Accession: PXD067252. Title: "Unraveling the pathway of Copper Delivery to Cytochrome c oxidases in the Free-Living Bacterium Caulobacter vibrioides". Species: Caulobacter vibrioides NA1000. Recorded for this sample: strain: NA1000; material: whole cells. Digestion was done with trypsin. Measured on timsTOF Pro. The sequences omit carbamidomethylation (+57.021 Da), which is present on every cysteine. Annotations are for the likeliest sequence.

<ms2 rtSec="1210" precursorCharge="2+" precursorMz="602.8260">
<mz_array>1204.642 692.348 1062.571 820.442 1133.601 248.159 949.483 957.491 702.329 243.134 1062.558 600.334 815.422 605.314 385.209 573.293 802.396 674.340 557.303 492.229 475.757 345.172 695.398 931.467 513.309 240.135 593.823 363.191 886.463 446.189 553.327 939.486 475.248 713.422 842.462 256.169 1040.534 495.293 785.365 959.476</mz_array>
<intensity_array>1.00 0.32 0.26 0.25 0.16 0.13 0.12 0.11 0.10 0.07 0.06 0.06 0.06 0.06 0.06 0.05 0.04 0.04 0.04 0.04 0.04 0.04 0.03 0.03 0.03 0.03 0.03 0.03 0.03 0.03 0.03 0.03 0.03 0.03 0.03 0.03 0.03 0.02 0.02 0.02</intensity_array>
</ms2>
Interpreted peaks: y2+ (248.159), y3+ (363.191), y4+ (492.229), y5+ (605.314), y6+ (692.348), y7+ (820.442), y8+ (949.483), y8++ (475.248), y9+ (1062.571), y10+ (1133.601), b3+ (256.169), b4+ (385.209), b5+ (513.309), b6+ (600.334), b7+ (713.422), b8+ (842.462), b9+ (957.491), y3-H2O+ (345.172), y6-H2O+ (674.340), y8-H2O+ (931.467), b5-H2O+ (495.293), b7-H2O+ (695.398), b9-H2O+ (939.486), b10-H2O+ (1040.534), p-H2O++ (593.823), p+ (1204.642), int LE (243.134)
Peptide: AALEKSLEDTK
ID confidence: secure
Modified residues: none
Molecular formula: C51H89N13O20
Calculated mass: 1203.6347 Da
Precursor mass error: +2.3 ppm
Intensity explained: 85%
Bonds covered: 9 of 10
Protein: Keratin, type I cytoskeletal 9 (KRT9, P35527)
Protein's organism: Homo sapiens
Measured neutral mass: 1203.637 Da